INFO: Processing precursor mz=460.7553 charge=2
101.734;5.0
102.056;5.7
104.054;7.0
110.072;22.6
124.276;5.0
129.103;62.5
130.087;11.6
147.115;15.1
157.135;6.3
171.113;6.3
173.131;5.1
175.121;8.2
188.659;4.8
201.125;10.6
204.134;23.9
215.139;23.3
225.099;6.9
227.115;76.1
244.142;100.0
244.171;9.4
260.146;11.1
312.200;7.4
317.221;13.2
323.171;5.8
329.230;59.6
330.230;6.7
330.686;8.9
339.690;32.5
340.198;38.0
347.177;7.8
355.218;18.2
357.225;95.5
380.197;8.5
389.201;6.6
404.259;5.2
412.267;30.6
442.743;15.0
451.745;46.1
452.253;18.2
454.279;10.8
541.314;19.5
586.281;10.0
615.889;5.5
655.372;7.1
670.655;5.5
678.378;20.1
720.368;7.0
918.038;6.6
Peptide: EIHSHLGK (almost certain, 99%)
Matched intensity: 35% | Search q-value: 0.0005 | Observed mass: 919.496 Da
Annotated peaks: 129.10 (y1-H2O), 451.75 (prec-H2O 2+), 339.69 (y6 2+), 204.13 (y2), 215.14 (a2), 110.07 (imm H), 678.38 (y6), 541.31 (y5), 147.12 (y1), 317.22 (y3), 130.09 (y1-NH3), 454.28 (y4), 586.28 (b5-H2O), 330.69 (y6-H2O 2+), 380.20 (b3), 102.06 (a1)

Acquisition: Sample source (organism): Acididesulfobacillus acetoxydans. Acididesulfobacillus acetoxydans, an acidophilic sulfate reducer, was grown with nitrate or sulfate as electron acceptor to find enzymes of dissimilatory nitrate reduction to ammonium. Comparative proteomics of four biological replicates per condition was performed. Experimental condition: strain: DSM 29876; material: cells; medium: anoxic basal medium with glycerol and yeast extract; time: mid-exponential phase; treatment: sulfate as electron acceptor (20 mM sulfate). The peptides result from digestion with trypsin. Instrument = Orbitrap Exploris 480; fragmentation = HCD.